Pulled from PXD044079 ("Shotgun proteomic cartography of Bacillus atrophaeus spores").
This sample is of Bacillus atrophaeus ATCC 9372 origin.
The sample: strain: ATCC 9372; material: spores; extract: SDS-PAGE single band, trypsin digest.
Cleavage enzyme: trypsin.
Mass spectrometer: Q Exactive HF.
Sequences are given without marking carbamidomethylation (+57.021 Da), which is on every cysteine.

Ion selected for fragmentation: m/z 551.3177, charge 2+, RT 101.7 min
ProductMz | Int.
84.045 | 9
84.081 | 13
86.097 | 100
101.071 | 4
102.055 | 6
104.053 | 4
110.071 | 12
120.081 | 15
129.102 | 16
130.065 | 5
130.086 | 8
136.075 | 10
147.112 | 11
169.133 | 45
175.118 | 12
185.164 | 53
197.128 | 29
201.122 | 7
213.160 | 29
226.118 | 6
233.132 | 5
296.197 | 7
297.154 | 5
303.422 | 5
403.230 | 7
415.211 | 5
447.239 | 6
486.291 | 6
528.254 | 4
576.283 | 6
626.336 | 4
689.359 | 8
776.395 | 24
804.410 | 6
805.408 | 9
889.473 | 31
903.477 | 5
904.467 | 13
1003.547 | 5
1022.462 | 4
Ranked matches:
* LVISLENWK, probability 99%
Error: -1.9 ppm
Matched intensity: 58%
Backbone bonds with an ion: 6 of 8
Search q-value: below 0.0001
From protein: YkoN (BATR1942_04400, A0ABN3Z743)
Taxon: Bacillus atrophaeus
Observed mass: 1100.621 Da
Interpreted peaks: {"imm. L/I": 86.097, "a2+": 185.164, "y7+": 889.473, "b2+": 213.160, "y6+": 776.395, "y1-H2O+": 129.102, "imm. K-NH3": 84.081, "y1+": 147.112, "imm. E-H2O": 84.045, "y5+": 689.359, "y1-NH3+": 130.086, "int IS": 201.122, "imm. E": 102.055, "y3+": 447.239, "y4+": 576.283}